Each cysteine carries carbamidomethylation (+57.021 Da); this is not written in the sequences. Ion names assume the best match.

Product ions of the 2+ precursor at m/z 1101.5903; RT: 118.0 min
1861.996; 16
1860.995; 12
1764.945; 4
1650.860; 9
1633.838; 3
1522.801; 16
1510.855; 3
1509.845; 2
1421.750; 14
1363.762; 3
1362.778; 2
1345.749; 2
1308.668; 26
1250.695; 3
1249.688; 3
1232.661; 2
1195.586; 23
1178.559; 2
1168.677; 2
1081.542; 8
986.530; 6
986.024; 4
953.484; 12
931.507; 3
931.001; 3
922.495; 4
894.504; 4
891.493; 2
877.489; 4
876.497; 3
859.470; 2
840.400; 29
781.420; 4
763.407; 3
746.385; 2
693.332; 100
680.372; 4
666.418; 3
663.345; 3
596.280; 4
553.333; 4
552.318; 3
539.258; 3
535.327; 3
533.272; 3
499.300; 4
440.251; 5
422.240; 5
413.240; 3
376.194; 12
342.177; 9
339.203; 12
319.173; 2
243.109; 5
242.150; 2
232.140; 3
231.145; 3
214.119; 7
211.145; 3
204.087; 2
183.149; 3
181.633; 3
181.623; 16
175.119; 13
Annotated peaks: 175.119 (y1+); 232.140 (y2+); 319.173 (y3+); 376.194 (y4+); 539.258 (y5+); 596.280 (y6+); 693.332 (y7+); 840.400 (y8+); 953.484 (y9+); 1081.542 (y10+); 1195.586 (y11+); 1308.668 (y12+); 1421.750 (y13+); 1522.801 (y14+); 1650.860 (y15+); 1860.995 (y17+); 931.001 (y17++); 214.119 (b2+); 342.177 (b3+); 552.318 (b5+); 680.372 (b6+); 781.420 (b7+); 894.504 (b8+); 1249.688 (b11+); 1362.778 (b12+); 1509.845 (b13+); 1178.559 (y11-NH3+); 1633.838 (y15-NH3+); 922.495 (y17-NH3++); 986.024 (y18-H2O++); 663.345 (b6-NH3+); 763.407 (b7-H2O+); 876.497 (b8-H2O+); 1232.661 (b11-NH3+); 1345.749 (b12-NH3+); 183.149 (int. PL-CO); 211.145 (int. PL); 242.150 (int. LQ); 243.109 (int. NQ); 339.203 (int. QPL); 440.251 (int. PLQT); 553.333 (int. PLQTI); 666.418 (int. PLQTIL); 931.507 (y17++ iso1); 986.530 (y18-H2O++ iso1); 1250.695 (b11+ iso1); 1510.855 (b13+ iso1); 1861.996 (y17+ iso1)
Best hit: VNQPLQTILNQLFPGYGSGR, probability 0.99
Modified residues: none
Chemical formula: C99H156N28O29
Calculated monoisotopic mass: 2201.1593 Da
Precursor error: +3.1 ppm
Bonds covered: 17 of 19
Neutral mass: 2201.166 Da
Residues the ladder does not order: V1-N2, P4-L5

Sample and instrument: Biological source: Cricetulus griseus. Recorded for this sample: strain: CHO-K1GS (non-antibody producing); material: cell pellet; medium: CD FortiCHO with 4 mM L-glutamine; treatment: cycloheximide before harvest; dose: 100 µg/ml for 5 min; time: 96 h (exponential phase). Cleavage enzyme: trypsin. Setup: Orbitrap Eclipse, HCD.